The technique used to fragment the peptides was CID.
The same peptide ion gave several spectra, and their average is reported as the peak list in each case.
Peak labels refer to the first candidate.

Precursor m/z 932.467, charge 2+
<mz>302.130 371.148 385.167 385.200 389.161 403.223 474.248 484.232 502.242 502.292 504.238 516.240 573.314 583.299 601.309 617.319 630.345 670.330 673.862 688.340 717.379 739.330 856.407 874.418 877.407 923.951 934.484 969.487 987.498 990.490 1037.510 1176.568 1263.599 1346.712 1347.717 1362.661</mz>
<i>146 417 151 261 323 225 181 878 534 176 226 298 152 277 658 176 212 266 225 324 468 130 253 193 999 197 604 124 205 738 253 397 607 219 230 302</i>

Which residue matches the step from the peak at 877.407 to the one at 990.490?
Observed difference: 113.083. Matching residue: leucine or isoleucine (L/I). Residue mass: 113.084.

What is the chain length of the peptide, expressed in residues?
Residues: 16.

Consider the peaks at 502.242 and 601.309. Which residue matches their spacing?
The residue mass of valine (V) is 99.068, which matches the gap of 99.067.

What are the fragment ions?
403.223  y3
502.292  y4
630.345  y5
717.379  y6
877.407  y7
990.490  y8
1176.568  y9
1263.599  y10
302.130  b3
389.161  b4
502.242  b5
601.309  b6
688.340  b7
874.418  b8
987.498  b9
371.148  b4-H2O
484.232  b5-H2O
583.299  b6-H2O
670.330  b7-H2O
856.407  b8-H2O
969.487  b9-H2O
474.248  a5
573.314  a6
923.951  precursor-NH3²⁺

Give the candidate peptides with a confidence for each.
SDVSIVSWLC[Carbamidomethyl]SQVDLR
Est. probability: 99%

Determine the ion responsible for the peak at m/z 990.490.
The peak at m/z 990.490 is assigned to y8, which represents the last 8 residues (LCSQVDLR), charge 1+.

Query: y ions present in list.
y3, y4, y5, y6, y7, y8, y9 and y10.